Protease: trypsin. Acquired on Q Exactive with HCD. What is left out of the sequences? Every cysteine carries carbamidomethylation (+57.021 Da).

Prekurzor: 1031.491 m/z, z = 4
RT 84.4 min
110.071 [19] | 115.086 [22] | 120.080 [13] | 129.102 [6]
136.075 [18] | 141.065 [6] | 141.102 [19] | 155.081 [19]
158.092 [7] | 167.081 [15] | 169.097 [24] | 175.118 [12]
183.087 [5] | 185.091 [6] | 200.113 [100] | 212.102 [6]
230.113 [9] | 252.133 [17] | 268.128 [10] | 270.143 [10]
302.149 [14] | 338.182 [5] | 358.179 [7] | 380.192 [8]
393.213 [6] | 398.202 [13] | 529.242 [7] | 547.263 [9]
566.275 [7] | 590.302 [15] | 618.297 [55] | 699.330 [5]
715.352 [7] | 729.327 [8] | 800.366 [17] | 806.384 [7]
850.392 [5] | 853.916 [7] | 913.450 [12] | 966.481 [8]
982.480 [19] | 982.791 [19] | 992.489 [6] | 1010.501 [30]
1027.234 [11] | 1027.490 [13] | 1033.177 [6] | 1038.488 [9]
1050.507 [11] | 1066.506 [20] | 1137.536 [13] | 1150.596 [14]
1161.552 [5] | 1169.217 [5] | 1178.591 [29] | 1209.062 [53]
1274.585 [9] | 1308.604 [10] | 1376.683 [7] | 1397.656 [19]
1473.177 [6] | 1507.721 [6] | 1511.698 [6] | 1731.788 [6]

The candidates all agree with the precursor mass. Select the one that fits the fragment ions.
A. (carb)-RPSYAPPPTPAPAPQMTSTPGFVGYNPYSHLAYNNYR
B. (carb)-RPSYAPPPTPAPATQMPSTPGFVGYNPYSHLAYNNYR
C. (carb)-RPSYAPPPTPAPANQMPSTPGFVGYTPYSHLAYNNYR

B, which is (carb)-RPSYAPPPTPAPATQMPSTPGFVGYNPYSHLAYNNYR. Matched ions (b and y): 25 for A, 27 for B and 22 for C.

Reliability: 85%
Peak identities: 200.113 b1, 618.297 b5, 1209.062 y21^2, 1010.501 b9, 1178.591 b11, 169.097 internal-AP, 1066.506 y18^2, 110.071 imm. H, 155.081 internal-PG, 141.102 internal-AP-CO, 1397.656 y11, 136.075 imm. Y, 800.366 y6, 252.133 internal-TPA-H2O, 167.081 internal-PS-H2O, 590.302 a5, 302.149 internal-PGF, 1150.596 a11, 1027.490 parent-NH3^4 iso1, 398.202 internal-PATQ, 120.080 imm. F, 1137.536 y9, 175.118 y1, 913.450 y7, 1027.234 parent-NH3^4, 1050.507 y8, 270.143 internal-TPA, 1308.604 y36^3, 1274.585 y22^2, 547.263 b4, 1038.488 y28^3, 230.113 internal-TQ, 729.327 y5, 358.179 b6^2, 853.916 b16^2, 806.384 y21^3, 158.092 y1-NH3, 529.242 internal-PATQM, 715.352 b6, 992.489 b9-H2O, 393.213 internal-PPPT, 185.091 internal-PS, 1473.177 y26^2, 1731.788 y14, 1511.698 y12, 212.102 internal-NP, 1161.552 b11-NH3, 338.182 y2, 699.330 y11^2, 1169.217 y32^3